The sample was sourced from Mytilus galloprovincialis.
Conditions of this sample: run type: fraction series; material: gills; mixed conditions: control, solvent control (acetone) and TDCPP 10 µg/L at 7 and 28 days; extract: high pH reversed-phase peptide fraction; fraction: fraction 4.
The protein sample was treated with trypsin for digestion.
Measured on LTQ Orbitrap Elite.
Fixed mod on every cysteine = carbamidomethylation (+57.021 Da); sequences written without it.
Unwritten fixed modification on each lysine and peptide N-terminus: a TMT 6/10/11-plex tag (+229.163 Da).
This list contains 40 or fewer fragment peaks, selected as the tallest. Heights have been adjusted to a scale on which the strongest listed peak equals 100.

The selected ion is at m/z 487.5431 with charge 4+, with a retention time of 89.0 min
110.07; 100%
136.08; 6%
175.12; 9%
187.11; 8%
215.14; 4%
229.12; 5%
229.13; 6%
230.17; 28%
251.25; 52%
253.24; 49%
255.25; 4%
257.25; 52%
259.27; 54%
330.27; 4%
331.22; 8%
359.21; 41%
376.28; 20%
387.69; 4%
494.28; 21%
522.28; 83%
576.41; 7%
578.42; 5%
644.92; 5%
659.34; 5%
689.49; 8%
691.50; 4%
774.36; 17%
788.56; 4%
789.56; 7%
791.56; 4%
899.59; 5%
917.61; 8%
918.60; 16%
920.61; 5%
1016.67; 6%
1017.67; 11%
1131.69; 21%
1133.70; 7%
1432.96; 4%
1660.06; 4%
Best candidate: EYHDVEVLKK (prob. 0.98)
Calculated monoisotopic mass: 1946.1445 Da | Explained intensity: 48% | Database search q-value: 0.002 | Source protein: Poly [ADP-ribose] polymerase (MGAL_10B060864, A0A8B6H758) | Protein positions: 326-335 | Organism: Mytilus galloprovincialis | Order not fixed by the main ion series: V5-K9
Ion assignments: 110.07 [imm(H)] | 136.08 [imm(Y)] | 229.12 [internal VE] | 230.17 [intact tag] | 331.22 [a1] | 359.21 [b1] | 376.28 [y1] | 387.69 [b4^2+] | 494.28 [a2] | 522.28 [b2] | 644.92 [y7^2+] | 659.34 [b3] | 774.36 [b4]